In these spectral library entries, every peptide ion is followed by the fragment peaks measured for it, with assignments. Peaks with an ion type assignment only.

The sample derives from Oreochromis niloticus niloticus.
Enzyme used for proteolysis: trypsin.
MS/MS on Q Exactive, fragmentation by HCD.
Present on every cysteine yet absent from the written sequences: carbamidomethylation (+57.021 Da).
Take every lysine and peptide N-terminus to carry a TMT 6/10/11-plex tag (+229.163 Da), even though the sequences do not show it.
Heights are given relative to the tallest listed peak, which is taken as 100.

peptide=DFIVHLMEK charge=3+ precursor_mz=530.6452
110.072: 100 = imm. H,
120.081: 3 = imm. F,
223.156: 5 = internal HL-CO,
230.171: 10 = cleaved tag,
237.135: 1 = internal VH,
251.151: 3 = internal HL,
345.198: 7 = b1,
376.277: 15 = y1,
421.243: 10 = b5(2+),
443.756: 3 = y5(2+),
464.271: 3 = a2,
477.787: 1 = b6(2+),
487.309: 1 = y2-H2O,
492.267: 16 = b2,
505.320: 13 = y2,
577.356: 5 = a3,
605.351: 28 = b3,
636.361: 25 = y3,
676.425: 4 = a4,
704.420: 35 = b4,
749.445: 14 = y4,
841.476: 2 = b5,
886.503: 3 = y5
Estimated confidence: very high, 99%